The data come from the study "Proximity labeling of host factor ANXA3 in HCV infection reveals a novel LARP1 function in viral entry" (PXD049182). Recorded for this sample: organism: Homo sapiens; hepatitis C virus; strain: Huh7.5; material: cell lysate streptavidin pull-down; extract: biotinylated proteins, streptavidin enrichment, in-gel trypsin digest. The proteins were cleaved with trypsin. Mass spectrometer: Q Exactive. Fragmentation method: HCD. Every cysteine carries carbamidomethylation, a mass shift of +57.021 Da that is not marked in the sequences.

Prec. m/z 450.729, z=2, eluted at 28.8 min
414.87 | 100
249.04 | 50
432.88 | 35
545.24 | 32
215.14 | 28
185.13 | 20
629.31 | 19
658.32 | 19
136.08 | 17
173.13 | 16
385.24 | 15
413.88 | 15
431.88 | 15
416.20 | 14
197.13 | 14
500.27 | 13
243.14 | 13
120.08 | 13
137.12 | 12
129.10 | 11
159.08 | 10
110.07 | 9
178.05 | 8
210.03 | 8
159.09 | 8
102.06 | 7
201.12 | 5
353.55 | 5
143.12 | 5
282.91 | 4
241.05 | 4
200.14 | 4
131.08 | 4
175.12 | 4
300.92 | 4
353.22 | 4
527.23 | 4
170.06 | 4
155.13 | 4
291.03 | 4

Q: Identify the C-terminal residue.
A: Arginine, written R.

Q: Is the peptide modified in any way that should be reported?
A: Yes. Modification(s): a heavy SILAC label on R7.

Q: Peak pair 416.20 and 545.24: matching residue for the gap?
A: The spacing of 129.04 matches glutamate (E), whose residue mass is 129.04.

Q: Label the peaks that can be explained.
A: 185.13 (y1 +R(+10)); 416.20 (y3 +CA); 545.24 (y4 +E); 658.32 (y5 +I); 243.14 (b2 +EL); 527.23 (y4-H2O); 102.06 (a1); 215.14 (a2)

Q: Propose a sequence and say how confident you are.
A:
1) ELIECAR(+10) | high